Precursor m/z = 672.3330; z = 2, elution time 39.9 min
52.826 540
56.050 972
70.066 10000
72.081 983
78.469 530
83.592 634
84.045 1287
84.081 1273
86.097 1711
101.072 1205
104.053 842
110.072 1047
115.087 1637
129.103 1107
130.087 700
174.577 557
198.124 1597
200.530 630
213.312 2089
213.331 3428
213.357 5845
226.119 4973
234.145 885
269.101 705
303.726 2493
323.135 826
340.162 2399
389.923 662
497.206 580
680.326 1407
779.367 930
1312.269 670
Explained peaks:
234.145: y2 +SK
680.326: y6
226.119: b2 +PQ
340.162: b3 +N
129.103: y1-H2O
130.087: y1-NH3
323.135: b3-NH3
198.124: a2
70.066: immonium P
84.045: immonium E-H2O
84.081: immonium K-NH3
86.097: immonium L/I
101.072: immonium Q
Rank 1: PQNPINPYGESK
Confidence: 0.80
Runners-up: none in contention
Observed mass: 1342.651 Da

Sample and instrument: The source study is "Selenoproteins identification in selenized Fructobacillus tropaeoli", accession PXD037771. The sample was prepared from Fructobacillus tropaeoli. Conditions of this sample: strain: CRL 2034; material: cell-free extract; medium: MRSf; time: 24 h growth; extract: size-exclusion chromatography selenium peak fraction, trypsin digest. Protease used: trypsin. These are HCD spectra acquired on Q Exactive HF.